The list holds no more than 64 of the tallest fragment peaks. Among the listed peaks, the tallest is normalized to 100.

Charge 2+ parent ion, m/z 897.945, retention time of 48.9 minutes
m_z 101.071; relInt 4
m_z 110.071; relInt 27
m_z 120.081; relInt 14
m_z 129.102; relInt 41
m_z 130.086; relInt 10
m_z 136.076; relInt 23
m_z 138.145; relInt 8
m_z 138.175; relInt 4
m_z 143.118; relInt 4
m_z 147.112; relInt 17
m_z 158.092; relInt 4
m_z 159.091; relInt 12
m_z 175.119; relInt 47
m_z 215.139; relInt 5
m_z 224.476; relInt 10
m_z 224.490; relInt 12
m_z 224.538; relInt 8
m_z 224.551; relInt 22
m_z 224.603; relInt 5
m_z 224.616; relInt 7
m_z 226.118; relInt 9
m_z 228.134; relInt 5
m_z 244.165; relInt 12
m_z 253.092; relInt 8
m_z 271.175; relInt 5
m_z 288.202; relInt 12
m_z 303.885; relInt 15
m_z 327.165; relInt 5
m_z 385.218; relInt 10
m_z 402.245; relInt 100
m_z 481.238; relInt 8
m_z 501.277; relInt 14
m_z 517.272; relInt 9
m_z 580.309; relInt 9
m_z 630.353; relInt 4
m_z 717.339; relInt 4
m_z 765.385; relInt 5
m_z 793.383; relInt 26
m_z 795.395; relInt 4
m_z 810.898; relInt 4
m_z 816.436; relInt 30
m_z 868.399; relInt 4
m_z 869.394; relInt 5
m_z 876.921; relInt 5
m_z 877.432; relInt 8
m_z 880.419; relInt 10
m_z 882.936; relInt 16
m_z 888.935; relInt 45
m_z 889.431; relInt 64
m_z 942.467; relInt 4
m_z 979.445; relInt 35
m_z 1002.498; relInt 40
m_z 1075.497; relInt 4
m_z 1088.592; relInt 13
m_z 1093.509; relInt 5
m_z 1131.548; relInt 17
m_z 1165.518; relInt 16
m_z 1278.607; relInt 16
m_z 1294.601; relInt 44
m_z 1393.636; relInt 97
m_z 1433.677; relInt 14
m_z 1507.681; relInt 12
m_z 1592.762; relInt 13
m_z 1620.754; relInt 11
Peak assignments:
| m/z | ion |
|---|---|
| 402.245 | y_3 |
| 1393.636 | b_12 |
| 889.431 | parent-NH3++ |
| 175.119 | y_1 |
| 888.935 | parent-H2O++ |
| 1294.601 | y_10 |
| 1002.498 | y_8 |
| 979.445 | b_9 |
| 816.436 | y_6 |
| 793.383 | b_7 |
| 136.076 | imm(Y) |
| 1131.548 | y_9 |
| 1165.518 | b_10 |
| 1278.607 | b_11 |
| 501.277 | b_5 |
| 1433.677 | y_11-NH3 |
| 1592.762 | a_14 |
| 288.202 | y_2 |
| 159.091 | imm(W) |
| 1507.681 | b_13 |
| 1620.754 | b_14 |
| 385.218 | y_3-NH3 |
| 517.272 | y_4 |
| 271.175 | y_2-NH3 |
| 765.385 | a_7 |
| 228.134 | internal-NL |
| 327.165 | b_4-H2O |
| 630.353 | y_5 |
| 717.339 | y_11-NH3++ |
| 158.092 | y_1-NH3 |
Leading candidate: SSGLRYEGEWLDNLR
ID confidence: 99%
Modified residues: none | Calculated monoisotopic mass: 1793.8697 Da | Intensity explained: 68% | Backbone bonds with an ion: 9 of 14 | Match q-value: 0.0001 | Protein's organism: Homo sapiens | Precursor neutral mass: 1793.875 Da | Order not fixed by the main ion series: S1-R5, G8-E9

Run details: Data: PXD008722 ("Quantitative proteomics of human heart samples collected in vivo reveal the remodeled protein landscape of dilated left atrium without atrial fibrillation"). Species sampled: Homo sapiens. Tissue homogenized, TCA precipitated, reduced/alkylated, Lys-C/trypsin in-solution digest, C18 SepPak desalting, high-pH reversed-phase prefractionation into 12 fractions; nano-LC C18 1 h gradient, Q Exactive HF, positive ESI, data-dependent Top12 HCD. The sample: material: right atrium biopsy; clinical group: mitral valve regurgitation; fraction: 4. Peptides were produced with trypsin as the protease. The technique used to fragment the peptides was HCD.